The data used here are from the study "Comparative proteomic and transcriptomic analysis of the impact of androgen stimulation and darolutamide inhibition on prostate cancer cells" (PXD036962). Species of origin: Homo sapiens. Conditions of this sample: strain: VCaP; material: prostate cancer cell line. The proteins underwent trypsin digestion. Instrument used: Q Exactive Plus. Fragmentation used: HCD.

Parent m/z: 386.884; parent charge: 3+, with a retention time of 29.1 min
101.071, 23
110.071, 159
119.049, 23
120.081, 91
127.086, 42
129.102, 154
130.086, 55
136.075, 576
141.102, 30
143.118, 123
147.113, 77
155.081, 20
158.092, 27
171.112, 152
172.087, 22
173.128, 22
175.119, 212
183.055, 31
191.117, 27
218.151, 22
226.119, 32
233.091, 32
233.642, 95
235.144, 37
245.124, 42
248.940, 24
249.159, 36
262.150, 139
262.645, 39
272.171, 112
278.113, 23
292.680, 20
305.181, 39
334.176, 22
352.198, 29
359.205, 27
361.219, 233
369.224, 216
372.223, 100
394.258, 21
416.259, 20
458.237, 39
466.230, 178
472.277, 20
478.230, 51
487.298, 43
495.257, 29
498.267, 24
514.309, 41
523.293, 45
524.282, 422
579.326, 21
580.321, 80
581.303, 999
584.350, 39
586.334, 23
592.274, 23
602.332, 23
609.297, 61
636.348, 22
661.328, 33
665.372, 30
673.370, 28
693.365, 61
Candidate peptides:
1. RPPDLGGPPPR (99%)
Molecular formula: C51H83N17O14
Share of listed intensity explained: 20%
Backbone bonds with an ion: 6 of 10
Source protein: Disco-interacting protein 2 homolog A (DIP2A, Q14689)
Location: 679-689
Taxon: Homo sapiens
Explained peaks: y1 (175.119) | y2 (272.171) | y3 (369.224) | y4^2 (233.642) | y5 (523.293) | y5^2 (262.150) | y6 (580.321) | b5 (579.326) | b6 (636.348) | b7 (693.365) | y1-NH3 (158.092) | y3-NH3 (352.198) | a7 (665.372)